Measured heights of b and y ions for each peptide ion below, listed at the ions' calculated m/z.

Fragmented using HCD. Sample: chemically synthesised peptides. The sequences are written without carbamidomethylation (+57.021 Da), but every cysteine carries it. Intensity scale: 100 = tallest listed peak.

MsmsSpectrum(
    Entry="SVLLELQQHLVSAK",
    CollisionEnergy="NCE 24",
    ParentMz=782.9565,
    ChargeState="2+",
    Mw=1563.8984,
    MZ=[147.113, 187.108, 300.192, 305.182, 404.250, 413.276, 542.318, 633.364, 654.393, 689.906, 782.452, 783.461, 910.510, 1023.595, 1152.637, 1161.663, 1260.731, 1265.721],
    int=[1, 1, 3, 4, 1, 1, 2, 3, 2, 5, 33, 100, 3, 3, 3, 1, 2, 1],
    annotation=["y_1", "b_2", "b_3", "y_3", "y_4", "b_4", "b_5", "y_11++", "y_6", "y_12++", "y_7", "b_7", "y_8", "y_9", "y_10", "b_10", "b_11", "y_11"]
)

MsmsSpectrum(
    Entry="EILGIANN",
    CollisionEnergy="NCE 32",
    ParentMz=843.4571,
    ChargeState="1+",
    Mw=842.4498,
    MZ=[133.061, 243.134, 247.104, 318.141, 356.218, 413.239, 526.324, 597.361, 601.330],
    int=[10, 50, 47, 30, 12, 100, 16, 13, 13],
    annotation=["y_1", "b_2", "y_2", "y_3", "b_3", "b_4", "b_5", "b_6", "y_6"]
)

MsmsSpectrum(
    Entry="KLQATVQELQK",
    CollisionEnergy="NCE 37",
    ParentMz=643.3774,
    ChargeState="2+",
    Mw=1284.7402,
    MZ=[147.113, 242.186, 275.171, 370.245, 385.232, 388.255, 441.282, 449.753, 517.298, 542.330, 641.398, 645.357, 744.425, 769.457, 845.473, 898.499, 916.510, 1011.583, 1044.568, 1157.652],
    int=[100, 67, 93, 60, 13, 100, 27, 13, 67, 27, 47, 53, 33, 27, 47, 60, 67, 20, 40, 27],
    annotation=["y_1", "b_2", "y_2", "b_3", "b_7++", "y_3", "b_4", "b_8++", "y_4", "b_5", "b_6", "y_5", "y_6", "b_7", "y_7", "b_8", "y_8", "b_9", "y_9", "y_10"]
)

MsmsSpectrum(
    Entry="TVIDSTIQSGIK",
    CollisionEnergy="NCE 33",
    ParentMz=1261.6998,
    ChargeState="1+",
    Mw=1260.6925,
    MZ=[147.113, 201.123, 314.207, 317.218, 404.250, 429.234, 516.266, 532.309, 617.314, 645.393, 730.398, 746.441, 833.473, 858.457, 945.489, 948.500, 1002.510, 1061.584, 1115.594],
    int=[9, 35, 12, 17, 72, 38, 20, 100, 26, 50, 16, 25, 80, 11, 9, 34, 7, 30, 8],
    annotation=["y_1", "b_2", "b_3", "y_3", "y_4", "b_4", "b_5", "y_5", "b_6", "y_6", "b_7", "y_7", "y_8", "b_8", "b_9", "y_9", "b_10", "y_10", "b_11"]
)

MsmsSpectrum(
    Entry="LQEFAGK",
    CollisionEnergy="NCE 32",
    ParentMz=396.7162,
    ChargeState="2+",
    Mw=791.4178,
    MZ=[147.113, 204.134, 211.624, 242.150, 275.171, 371.193, 422.240, 551.282, 679.341],
    int=[47, 100, 2, 32, 84, 5, 52, 65, 30],
    annotation=["y_1", "y_2", "y_4++", "b_2", "y_3", "b_3", "y_4", "y_5", "y_6"]
)

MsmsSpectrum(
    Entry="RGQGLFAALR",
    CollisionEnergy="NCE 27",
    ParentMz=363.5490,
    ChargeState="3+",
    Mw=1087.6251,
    MZ=[171.598, 175.119, 200.109, 214.130, 215.642, 288.203, 289.176, 342.188, 359.240, 374.229, 399.210, 401.222, 430.277, 512.294, 577.346, 659.362, 730.399],
    int=[3, 16, 3, 2, 1, 12, 4, 7, 44, 2, 100, 1, 81, 65, 67, 14, 2],
    annotation=["b_3++", "y_1", "b_4++", "b_2", "y_4++", "y_2", "y_5++", "b_3", "y_3", "y_7++", "b_4", "b_8++", "y_4", "b_5", "y_5", "b_6", "b_7"]
)

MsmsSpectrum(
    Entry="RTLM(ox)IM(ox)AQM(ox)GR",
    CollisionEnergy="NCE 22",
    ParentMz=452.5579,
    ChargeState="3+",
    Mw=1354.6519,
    MZ=[175.119, 232.140, 254.121, 259.641, 289.639, 316.183, 363.157, 371.240, 379.176, 389.701, 419.699, 425.220, 489.249, 493.217, 507.234, 518.276, 562.767, 578.271, 631.360, 725.307, 778.395, 838.391, 849.432],
    int=[2, 8, 4, 29, 9, 20, 23, 15, 20, 70, 13, 14, 4, 2, 36, 63, 5, 100, 62, 25, 11, 5, 3],
    annotation=["y_1", "y_2", "y_4++", "b_4++", "y_5++", "b_5++", "y_6++", "b_3", "y_3", "b_6++", "y_7++", "b_7++", "b_8++", "y_8++", "y_4", "b_4", "b_9++", "y_5", "b_5", "y_6", "b_6", "y_7", "b_7"]
)

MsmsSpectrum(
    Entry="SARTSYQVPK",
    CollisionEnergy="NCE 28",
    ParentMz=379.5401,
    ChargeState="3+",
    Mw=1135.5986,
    MZ=[147.113, 159.076, 244.166, 315.178, 333.664, 343.234, 416.225, 471.293, 489.772, 503.257, 525.291, 634.356, 666.321, 794.379],
    int=[26, 5, 100, 5, 3, 20, 4, 10, 8, 50, 13, 4, 23, 16],
    annotation=["y_1", "b_2", "y_2", "b_3", "b_6++", "y_3", "b_4", "y_4", "y_8++", "b_5", "y_9++", "y_5", "b_6", "b_7"]
)